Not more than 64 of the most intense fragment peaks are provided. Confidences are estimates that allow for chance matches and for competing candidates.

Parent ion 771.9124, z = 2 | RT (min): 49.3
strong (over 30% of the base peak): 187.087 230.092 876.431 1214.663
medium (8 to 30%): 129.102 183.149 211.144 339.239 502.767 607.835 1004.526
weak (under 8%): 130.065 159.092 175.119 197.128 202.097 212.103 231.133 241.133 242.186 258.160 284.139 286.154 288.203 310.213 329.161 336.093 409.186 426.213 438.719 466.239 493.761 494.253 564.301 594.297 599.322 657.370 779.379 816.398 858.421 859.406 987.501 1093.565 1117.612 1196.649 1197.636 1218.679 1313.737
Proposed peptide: (carb)-WVPIKPGQQGFSR (0.99)
Modified residues: carbamylation on the N-terminus
Formula: C71H107N21O18
Mass error: -0.0 ppm
Bond coverage: 9 of 12
Organism: Homo sapiens
Order taken from the database: G7-Q8, G10-S12
Identified fragments:
876.431 y8
1214.663 y11
230.092 b1
183.149 int. PI-CO
502.767 y9 2+
607.835 y11 2+
1004.526 y9
211.144 int. PI
339.239 int. PIK
1117.612 y10
329.161 b2
159.092 imm(W)
779.379 y7
438.719 y8 2+
202.097 a1
1197.636 y11-NH3
859.406 y8-NH3
242.186 int. IK
175.119 y1
657.370 y12 2+
197.128 int. VP
494.253 y9-NH3 2+
594.297 y5
1196.649 y11-H2O
858.421 y8-H2O
466.239 y4
426.213 b3
599.322 y11-NH3 2+
987.501 y9-NH3
1313.737 y12
493.761 y9-H2O 2+
310.213 int. VPI

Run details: The biological material was derived from Homo sapiens. Experimental condition: clinical group: histologically normal; time: adult; material: natural killer cells; extract: basic reversed-phase peptide fractionation; method: basic reversed-phase fractionation, LTQ Orbitrap Elite; fraction: 22. Digestion of the proteins employed trypsin. Note that fragmentation was by HCD.